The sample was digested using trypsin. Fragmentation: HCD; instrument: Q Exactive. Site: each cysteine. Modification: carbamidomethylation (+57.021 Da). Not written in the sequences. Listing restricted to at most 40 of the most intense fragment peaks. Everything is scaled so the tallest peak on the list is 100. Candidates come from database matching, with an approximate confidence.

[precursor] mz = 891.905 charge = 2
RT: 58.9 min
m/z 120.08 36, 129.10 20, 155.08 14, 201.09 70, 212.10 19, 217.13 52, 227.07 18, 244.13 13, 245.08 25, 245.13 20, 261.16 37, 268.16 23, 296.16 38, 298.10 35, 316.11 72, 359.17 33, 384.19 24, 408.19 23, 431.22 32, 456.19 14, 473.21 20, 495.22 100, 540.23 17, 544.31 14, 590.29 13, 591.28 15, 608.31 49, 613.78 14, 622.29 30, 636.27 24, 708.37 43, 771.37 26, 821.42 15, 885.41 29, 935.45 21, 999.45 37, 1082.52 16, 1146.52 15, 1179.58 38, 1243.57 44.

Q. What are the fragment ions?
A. y2 = 261.16, y3 = 408.19, y4 = 495.22, y5 = 608.31, y6 = 771.37, y7 = 885.41, y8 = 999.45, y9 = 1146.52, y10 = 1243.57, y10++ = 622.29, b3 = 296.16, b5 = 540.23, y1-H2O = 129.10, y2-NH3 = 244.13, y4-CH4SO = 431.22, y5-CH4SO = 544.31, y5-H2O = 590.29, y5-NH3 = 591.28, y7-CH4SO = 821.42, y8-CH4SO = 935.45, y9-CH4SO = 1082.52, y10-CH4SO = 1179.58, y10-NH3++ = 613.78, a3 = 268.16, internal-AE = 201.09, internal-PF-CO = 217.13, internal-ED-H2O = 227.07, internal-ED = 245.08, internal-PF = 245.13, internal-AED-H2O = 298.10, internal-AED = 316.11, internal-PFN = 359.17, internal-PFNN = 473.21, internal-PFNNY = 636.27, imm F = 120.08

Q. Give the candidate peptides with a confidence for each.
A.
1) (-17.03)-QLAEDPFNNYLSM(+15.99)NK | 0.99

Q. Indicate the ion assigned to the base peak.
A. Assignment for m/z 495.22: y4, i.e. the last 4 residues (SMNK), charge 1+.

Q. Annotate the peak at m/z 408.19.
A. m/z 408.19 corresponds to y3, i.e. the last 3 residues (MNK), charge 1+.